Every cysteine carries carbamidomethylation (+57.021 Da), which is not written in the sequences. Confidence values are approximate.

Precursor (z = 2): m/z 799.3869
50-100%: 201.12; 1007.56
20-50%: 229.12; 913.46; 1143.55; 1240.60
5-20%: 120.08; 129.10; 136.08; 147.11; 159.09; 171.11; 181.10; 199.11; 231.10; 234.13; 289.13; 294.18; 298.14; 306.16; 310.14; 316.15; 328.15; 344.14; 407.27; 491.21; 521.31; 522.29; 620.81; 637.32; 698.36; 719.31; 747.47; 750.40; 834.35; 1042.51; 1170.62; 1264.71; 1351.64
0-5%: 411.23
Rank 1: DIEPTEYIDDLFK
Certainty: 99%
Next best: nothing close
PTMs: none
Calculated mass: 1596.7559 Da
Share of listed intensity explained: 72%
Bond coverage: 11 of 12
What each peak is: 120.08: imm. F, 129.10: y1-18, 136.08: imm. Y, 147.11: y1, 171.11: int(PT-28), 181.10: int(PT-18), 199.11: int(PT), 201.12: a2, 229.12: b2, 231.10: int(TE), 294.18: y2, 310.14: int(EPT-18), 328.15: int(EPT), 344.14: int(IDD), 407.27: y3, 491.21: int(PTEY), 522.29: y4, 620.81: y10^2, 637.32: y5, 750.40: y6, 913.46: y7, 1042.51: y8, 1143.55: y9, 1240.60: y10, 1351.64: y11-18

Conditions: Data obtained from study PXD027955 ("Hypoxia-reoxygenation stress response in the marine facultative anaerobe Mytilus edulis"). In terms of species, the sample is from Mytilus edulis. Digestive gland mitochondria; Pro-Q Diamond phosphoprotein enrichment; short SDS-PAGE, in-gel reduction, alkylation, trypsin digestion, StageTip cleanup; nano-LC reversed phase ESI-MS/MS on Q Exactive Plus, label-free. Sample conditions: material: digestive gland mitochondria; extract: phosphoprotein enrichment; treatment: hypoxia-reoxygenation (10 min anoxia, 15 min reoxygenation). The protease used was trypsin.